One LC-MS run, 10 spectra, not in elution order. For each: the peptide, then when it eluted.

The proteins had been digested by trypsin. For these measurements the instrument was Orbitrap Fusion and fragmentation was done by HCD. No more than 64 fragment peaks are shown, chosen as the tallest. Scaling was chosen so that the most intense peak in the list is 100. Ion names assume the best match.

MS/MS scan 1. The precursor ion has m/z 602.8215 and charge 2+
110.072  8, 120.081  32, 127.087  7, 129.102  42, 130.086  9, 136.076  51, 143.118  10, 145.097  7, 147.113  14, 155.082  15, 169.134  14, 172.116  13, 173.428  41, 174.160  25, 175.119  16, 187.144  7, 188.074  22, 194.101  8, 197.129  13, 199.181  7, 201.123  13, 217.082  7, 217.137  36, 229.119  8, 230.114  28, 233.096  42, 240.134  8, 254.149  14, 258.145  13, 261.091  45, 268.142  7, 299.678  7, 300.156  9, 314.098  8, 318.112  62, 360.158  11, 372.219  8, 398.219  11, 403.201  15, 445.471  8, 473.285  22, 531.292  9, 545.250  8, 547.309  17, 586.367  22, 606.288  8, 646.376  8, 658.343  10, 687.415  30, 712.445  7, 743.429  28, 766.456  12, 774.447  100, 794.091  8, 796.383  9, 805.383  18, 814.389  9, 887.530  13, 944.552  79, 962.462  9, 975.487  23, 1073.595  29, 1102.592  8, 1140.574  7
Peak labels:
175.119 → y1
233.096 → a2
240.134 → GLS-18 internal
258.145 → GLS internal
261.091 → b2
300.156 → EGL internal
318.112 → b3
473.285 → y4
586.367 → y5
687.415 → y6
774.447 → y7
887.530 → y8
944.552 → y9
1073.595 → y10
Leading candidate: MEGLSTLANLR - 99%
Apparently also in the isolation window: IHFM(ox)LSSYAPVISAEK, 3+, precursor 603.65. Ions: y1 147.113, b3 398.219, b4 545.250, y5 547.309, y6 646.376, b5 658.343, y7 743.429
Elution time: 39.6 minutes

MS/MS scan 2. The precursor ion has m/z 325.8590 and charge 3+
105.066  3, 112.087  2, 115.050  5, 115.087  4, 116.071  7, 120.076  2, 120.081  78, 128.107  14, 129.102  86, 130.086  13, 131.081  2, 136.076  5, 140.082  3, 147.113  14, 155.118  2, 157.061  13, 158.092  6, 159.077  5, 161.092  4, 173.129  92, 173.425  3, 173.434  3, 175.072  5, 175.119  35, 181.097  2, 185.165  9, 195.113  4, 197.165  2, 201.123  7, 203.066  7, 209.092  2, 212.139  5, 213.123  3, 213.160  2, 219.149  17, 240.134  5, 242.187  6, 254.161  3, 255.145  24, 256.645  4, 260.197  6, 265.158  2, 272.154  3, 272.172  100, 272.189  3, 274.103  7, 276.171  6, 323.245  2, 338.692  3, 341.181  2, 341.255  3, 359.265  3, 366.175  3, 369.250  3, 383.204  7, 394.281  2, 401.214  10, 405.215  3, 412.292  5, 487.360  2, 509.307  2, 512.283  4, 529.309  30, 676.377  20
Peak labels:
112.087 → imm(R-17)
120.081 → imm(F)
158.092 → y1-17
173.129 → a2
175.119 → y1
185.165 → IV-28 internal
201.123 → b2
213.160 → IV internal
254.161 → y2-18
255.145 → y2-17
256.645 → y4-17(2+)
265.158 → y4(2+)
272.172 → y2
276.171 → FK internal
338.692 → y5(2+)
383.204 → y3-18
401.214 → y3
405.215 → FKE internal
512.283 → y4-17
529.309 → y4
676.377 → y5
Leading candidate: SIVFKEPR - 99%
Elution time: 29.3 minutes

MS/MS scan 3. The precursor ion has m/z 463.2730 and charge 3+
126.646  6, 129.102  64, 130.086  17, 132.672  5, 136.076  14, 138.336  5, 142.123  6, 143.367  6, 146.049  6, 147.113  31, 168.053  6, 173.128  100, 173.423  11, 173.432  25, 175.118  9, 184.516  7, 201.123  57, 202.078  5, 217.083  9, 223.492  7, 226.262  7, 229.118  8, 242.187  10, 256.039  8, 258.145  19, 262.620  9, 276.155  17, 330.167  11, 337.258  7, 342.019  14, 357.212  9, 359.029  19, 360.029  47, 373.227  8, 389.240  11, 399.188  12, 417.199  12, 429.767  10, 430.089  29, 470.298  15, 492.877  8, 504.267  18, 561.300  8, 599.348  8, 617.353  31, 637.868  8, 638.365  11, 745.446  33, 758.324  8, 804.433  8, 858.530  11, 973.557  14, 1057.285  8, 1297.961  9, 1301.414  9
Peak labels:
129.102 → y1-18
130.086 → y1-17
147.113 → y1
173.128 → a2
201.123 → b2
217.083 → TD internal
229.118 → DI internal
242.187 → IK internal
258.145 → y2-18
276.155 → y2
330.167 → LTD internal
357.212 → DIK internal
373.227 → y6(2+)
389.240 → y3
417.199 → SLTD internal
429.767 → y7(2+)
470.298 → IKVE internal
617.353 → y5
637.868 → y11(2+)
638.365 → y11(2+) 13C
745.446 → y6
858.530 → y7
973.557 → y8
Leading candidate: LSLTDIKVEIEK - 99%
Elution time: 41.0 minutes

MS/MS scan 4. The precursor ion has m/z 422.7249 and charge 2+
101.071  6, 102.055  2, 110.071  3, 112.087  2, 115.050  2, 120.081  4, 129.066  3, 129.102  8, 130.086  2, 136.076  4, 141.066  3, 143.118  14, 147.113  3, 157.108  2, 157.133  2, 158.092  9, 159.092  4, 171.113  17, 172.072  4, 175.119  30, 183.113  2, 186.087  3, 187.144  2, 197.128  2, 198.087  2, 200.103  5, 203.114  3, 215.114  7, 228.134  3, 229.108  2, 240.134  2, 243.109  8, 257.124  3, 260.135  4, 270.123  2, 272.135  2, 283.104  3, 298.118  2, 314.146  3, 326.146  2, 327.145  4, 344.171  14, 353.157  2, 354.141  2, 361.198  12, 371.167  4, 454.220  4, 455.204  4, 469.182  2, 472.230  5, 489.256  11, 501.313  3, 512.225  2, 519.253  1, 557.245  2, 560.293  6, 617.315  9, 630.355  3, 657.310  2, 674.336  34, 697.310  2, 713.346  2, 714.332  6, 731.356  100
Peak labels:
101.071 → imm(Q)
112.087 → imm(R-17)
115.050 → GG internal
129.066 → GA internal
143.118 → a2
157.108 → y1-18
158.092 → y1-17
159.092 → imm(W)
171.113 → b2
172.072 → GGG internal
175.119 → y1
186.087 → GGA internal
228.134 → b3
243.109 → GGGA internal
272.135 → y4-17(2+)
472.230 → y3-17
489.256 → y3
560.293 → y4
617.315 → y5
657.310 → y6-17
674.336 → y6
714.332 → y7-17
731.356 → y7
Leading candidate: LGGGAWQR - 90%; LGGGAQWR - 5%
The peaks leave doubt about the order of one residue pair.
Elution time: 29.3 minutes

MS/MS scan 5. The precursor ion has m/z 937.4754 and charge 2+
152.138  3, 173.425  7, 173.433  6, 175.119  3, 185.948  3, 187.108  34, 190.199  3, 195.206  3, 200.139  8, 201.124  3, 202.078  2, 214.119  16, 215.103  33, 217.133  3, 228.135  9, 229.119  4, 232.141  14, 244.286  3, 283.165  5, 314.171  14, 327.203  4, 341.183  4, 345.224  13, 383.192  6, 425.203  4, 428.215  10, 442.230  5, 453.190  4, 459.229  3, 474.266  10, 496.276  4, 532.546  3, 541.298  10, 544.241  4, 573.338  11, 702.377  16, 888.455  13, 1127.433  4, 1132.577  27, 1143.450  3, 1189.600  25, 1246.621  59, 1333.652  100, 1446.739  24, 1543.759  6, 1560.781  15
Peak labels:
175.119 → y1
187.108 → a2
200.139 → NL-28 internal
201.124 → LS internal
214.119 → VN internal
215.103 → b2
228.135 → NL internal
229.119 → EV internal
232.141 → y2
314.171 → b3
327.203 → VNL internal
345.224 → y3
428.215 → b4
474.266 → y4
541.298 → b5
544.241 → WEVE internal
573.338 → y5
702.377 → y6
888.455 → y7
1132.577 → y9
1189.600 → y10
1246.621 → y11
1333.652 → y12
1446.739 → y13
1543.759 → y14-17
1560.781 → y14
Leading candidate: DVVNLSGGPFWEVELGR - 99%
Elution time: 49.4 minutes

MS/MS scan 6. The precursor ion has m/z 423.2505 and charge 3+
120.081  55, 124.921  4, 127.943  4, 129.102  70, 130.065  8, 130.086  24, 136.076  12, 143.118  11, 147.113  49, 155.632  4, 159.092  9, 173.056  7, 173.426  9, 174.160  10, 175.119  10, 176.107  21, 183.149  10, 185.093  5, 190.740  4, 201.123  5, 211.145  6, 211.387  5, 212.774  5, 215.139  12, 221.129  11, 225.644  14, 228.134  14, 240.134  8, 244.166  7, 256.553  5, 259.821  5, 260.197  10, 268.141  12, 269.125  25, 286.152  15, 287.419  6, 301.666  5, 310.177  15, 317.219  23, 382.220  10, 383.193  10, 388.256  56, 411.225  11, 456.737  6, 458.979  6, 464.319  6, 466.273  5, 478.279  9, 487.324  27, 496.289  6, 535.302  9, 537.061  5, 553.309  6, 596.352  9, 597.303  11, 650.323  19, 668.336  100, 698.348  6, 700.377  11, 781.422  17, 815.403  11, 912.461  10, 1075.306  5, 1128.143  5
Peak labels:
129.102 → y1-18
130.086 → y1-17
147.113 → y1
173.056 → GD internal
183.149 → PI-28 internal
211.145 → PI internal
228.134 → VAG internal
240.134 → b4-17(2+)
244.166 → y5(2+)
260.197 → y2
268.141 → b2-18
269.125 → b2-17
286.152 → b2
317.219 → y3
383.193 → PIGD internal
388.256 → y4
478.279 → b4-18
487.324 → y5
496.289 → b4
535.302 → b5-18
553.309 → b5
650.323 → b6-18
668.336 → b6
781.422 → b7
Leading candidate: ERPIGDLVAGLK - 99%
Elution time: 35.6 minutes

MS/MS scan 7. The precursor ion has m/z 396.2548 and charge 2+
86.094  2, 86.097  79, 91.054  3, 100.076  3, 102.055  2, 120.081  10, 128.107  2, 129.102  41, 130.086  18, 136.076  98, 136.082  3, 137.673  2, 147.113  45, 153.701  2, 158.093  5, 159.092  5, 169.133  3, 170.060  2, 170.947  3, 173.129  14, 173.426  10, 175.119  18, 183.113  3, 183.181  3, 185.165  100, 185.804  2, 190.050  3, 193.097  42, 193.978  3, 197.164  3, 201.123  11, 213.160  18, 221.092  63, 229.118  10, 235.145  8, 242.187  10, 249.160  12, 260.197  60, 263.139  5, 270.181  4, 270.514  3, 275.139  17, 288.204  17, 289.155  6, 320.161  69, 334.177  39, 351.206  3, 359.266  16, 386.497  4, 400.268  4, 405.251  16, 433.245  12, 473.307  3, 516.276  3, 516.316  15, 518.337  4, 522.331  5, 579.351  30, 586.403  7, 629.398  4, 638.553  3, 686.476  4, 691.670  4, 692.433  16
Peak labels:
86.097 → imm(L/I)
129.102 → y1-18
130.086 → y1-17
136.076 → imm(Y)
147.113 → y1
185.165 → a2
193.097 → GY-28 internal
213.160 → b2
221.092 → GY internal
235.145 → YV-28 internal
242.187 → a3
260.197 → y2
263.139 → YV internal
270.181 → b3
320.161 → GYV internal
334.177 → LGY internal
359.266 → y3
405.251 → a4
433.245 → b4
522.331 → y4
579.351 → y5
692.433 → y6
Leading candidate: VLGYVLK - 99%
Elution time: 34.3 minutes

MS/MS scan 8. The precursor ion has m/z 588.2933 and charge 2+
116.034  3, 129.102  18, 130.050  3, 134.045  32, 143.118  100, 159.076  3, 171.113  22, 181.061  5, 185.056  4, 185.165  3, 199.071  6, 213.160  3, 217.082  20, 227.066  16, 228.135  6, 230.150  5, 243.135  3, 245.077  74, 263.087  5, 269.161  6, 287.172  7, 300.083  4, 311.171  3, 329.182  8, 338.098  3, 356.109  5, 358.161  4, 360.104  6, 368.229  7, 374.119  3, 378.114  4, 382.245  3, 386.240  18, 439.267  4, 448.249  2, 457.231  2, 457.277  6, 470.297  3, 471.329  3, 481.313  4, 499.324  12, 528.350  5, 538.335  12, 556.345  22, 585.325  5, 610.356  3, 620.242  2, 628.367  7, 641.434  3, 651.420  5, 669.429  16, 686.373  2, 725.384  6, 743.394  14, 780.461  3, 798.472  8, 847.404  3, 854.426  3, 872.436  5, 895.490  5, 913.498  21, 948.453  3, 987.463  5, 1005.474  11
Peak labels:
116.034 → y1-18
134.045 → y1
143.118 → a2
159.076 → GT internal
171.113 → b2
185.165 → VI-28 internal
213.160 → VI internal
228.135 → b3
230.150 → TK internal
243.135 → IE internal
245.077 → y2-18
263.087 → y2
269.161 → GTK-18 internal
287.172 → GTK internal
311.171 → b4-18
329.182 → b4
356.109 → EDE-18 internal
358.161 → IED internal
360.104 → y3-18
374.119 → EDE internal
378.114 → y3
386.240 → GTKV internal
439.267 → b5-18
448.249 → b9-18(2+)
457.231 → VIED internal
457.277 → b5
470.297 → KVIE internal
528.350 → a6
538.335 → b6-18
556.345 → b6
620.242 → y5
641.434 → a7
651.420 → b7-18
669.429 → b7
780.461 → b8-18
798.472 → b8
847.404 → y7
895.490 → b9-18
913.498 → b9
948.453 → y8
987.463 → y9-18
1005.474 → y9
Leading candidate: GLGTKVIEDED - 99%
Elution time: 30.9 minutes

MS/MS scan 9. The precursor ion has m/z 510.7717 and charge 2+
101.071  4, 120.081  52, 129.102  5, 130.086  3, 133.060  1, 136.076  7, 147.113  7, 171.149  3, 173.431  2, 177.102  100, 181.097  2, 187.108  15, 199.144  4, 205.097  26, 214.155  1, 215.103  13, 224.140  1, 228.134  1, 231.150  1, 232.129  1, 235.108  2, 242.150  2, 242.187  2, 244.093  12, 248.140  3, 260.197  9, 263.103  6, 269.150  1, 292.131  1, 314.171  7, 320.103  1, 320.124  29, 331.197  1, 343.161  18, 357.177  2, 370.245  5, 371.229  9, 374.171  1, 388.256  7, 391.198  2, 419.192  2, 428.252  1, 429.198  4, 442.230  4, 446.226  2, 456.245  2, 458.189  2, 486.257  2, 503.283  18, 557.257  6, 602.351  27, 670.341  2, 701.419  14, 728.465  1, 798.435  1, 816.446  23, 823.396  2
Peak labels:
101.071 → imm(Q)
120.081 → imm(F)
129.102 → y1-18
130.086 → y1-17
147.113 → y1
171.149 → VV-28 internal
177.102 → a2
187.108 → DV-28 internal
199.144 → VV internal
205.097 → b2
214.155 → QI-28 internal
215.103 → DV internal
235.108 → FD-28 internal
242.150 → QI internal
242.187 → y2-18
244.093 → DQ internal
260.197 → y2
263.103 → FD internal
292.131 → a3
314.171 → DVV internal
320.124 → b3
343.161 → VDQ internal
357.177 → DQI internal
370.245 → y3-18
371.229 → y3-17
388.256 → y3
391.198 → a4
419.192 → b4
429.198 → DVVD internal
442.230 → VVDQ internal
456.245 → VDQI internal
486.257 → y4-17
503.283 → y4
602.351 → y5
701.419 → y6
798.435 → y7-18
816.446 → y7
Leading candidate: GFDVVDQIK - 99%
Elution time: 37.4 minutes

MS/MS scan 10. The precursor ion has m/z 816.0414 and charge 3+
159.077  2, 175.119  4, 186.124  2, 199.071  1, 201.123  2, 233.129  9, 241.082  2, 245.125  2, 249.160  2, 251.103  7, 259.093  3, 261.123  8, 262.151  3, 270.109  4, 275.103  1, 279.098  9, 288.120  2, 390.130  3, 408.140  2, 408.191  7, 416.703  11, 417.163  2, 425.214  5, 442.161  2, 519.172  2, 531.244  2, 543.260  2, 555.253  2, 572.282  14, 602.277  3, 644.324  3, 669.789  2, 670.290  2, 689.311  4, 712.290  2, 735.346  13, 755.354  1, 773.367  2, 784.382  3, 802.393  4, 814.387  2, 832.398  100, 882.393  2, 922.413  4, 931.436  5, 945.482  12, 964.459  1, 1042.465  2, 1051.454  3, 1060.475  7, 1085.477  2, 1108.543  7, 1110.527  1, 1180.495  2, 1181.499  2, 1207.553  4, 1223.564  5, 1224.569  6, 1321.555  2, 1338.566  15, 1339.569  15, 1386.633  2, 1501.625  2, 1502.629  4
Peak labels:
159.077 → b2
175.119 → y1
186.124 → GK internal
201.123 → SI internal
233.129 → PY-28 internal
241.082 → EE-18 internal
245.125 → y2-17
251.103 → YS internal
259.093 → EE internal
261.123 → PY internal
262.151 → y2
270.109 → b3-18
279.098 → YD internal
288.120 → b3
390.130 → EYD-18 internal
408.140 → EYD internal
408.191 → y3-17
416.703 → y6(2+)
417.163 → b4
425.214 → y3
442.161 → YDY internal
555.253 → y4-17
572.282 → y4
602.277 → b6
669.789 → b12(2+)
670.290 → b12(2+) 13C
689.311 → b7
735.346 → y5
784.382 → b8-18
802.393 → b8
814.387 → y6-18
832.398 → y6
931.436 → b9
945.482 → y7
1042.465 → b10-18
1060.475 → b10
1108.543 → y8
1223.564 → precursor(2+)
1338.566 → b12
1339.569 → b12 13C
1386.633 → y10
1501.625 → b13
1502.629 → b13 13C
Leading candidate: ASEEGKSIEEYDYLPYFYSR - 99%
Elution time: 42.2 minutes